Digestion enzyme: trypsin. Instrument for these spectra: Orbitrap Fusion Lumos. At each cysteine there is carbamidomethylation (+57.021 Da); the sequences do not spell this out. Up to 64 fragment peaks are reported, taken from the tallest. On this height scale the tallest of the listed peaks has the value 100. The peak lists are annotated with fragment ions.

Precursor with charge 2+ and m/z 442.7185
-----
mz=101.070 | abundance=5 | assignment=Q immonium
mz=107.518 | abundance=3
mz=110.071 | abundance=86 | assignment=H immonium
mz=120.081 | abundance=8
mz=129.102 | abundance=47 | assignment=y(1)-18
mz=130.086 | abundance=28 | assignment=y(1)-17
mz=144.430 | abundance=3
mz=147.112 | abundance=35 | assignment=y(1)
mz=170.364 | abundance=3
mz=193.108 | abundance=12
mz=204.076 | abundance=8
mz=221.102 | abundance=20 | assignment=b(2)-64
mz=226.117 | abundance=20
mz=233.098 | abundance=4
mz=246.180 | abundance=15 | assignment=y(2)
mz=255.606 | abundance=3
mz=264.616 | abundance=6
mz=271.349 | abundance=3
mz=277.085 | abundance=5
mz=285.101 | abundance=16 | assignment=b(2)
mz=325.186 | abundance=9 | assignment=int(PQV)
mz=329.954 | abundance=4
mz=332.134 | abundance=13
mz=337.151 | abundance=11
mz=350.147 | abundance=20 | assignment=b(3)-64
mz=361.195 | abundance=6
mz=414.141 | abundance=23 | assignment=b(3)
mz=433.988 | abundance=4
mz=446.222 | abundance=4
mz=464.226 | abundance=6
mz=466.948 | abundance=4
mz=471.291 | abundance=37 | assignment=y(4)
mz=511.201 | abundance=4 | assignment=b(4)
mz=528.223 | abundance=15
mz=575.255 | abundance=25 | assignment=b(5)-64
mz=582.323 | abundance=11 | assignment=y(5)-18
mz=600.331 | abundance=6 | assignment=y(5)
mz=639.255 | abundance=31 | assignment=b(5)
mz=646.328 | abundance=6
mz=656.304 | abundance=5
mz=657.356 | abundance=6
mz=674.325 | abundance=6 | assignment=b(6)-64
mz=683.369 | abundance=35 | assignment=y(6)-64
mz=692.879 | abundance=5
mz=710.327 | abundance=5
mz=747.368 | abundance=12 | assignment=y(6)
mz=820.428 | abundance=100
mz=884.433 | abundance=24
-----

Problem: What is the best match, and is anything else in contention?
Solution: HM(ox)EPQVK - secure

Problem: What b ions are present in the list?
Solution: b2, b3, b4 and b5.